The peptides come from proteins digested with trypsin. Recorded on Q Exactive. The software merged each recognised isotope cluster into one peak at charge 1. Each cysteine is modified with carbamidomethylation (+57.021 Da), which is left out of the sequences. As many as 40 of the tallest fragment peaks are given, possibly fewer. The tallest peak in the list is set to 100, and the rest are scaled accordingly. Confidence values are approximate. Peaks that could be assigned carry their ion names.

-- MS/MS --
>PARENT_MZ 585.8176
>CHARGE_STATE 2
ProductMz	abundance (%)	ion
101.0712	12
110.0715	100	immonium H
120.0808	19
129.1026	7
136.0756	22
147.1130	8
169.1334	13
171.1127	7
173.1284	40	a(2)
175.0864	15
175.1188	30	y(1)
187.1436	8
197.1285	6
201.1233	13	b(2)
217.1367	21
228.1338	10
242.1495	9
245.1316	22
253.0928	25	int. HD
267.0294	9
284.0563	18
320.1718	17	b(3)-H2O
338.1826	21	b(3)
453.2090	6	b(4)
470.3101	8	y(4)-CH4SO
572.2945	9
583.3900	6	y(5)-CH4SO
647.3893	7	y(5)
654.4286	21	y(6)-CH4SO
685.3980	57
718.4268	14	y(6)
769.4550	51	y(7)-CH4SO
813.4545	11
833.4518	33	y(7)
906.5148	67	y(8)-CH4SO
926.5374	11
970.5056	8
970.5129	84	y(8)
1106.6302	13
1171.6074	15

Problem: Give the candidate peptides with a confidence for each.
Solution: SLHDAIM[+15.9949]IVR
Reliability: 99%

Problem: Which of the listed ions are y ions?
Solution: y1, y5, y6, y7 and y8.

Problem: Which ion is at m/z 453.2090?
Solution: m/z 453.2090 is labelled b(4), which refers to the first 4 residues (SLHD), charge 1+.

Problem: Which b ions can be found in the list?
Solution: b2, b3 and b4.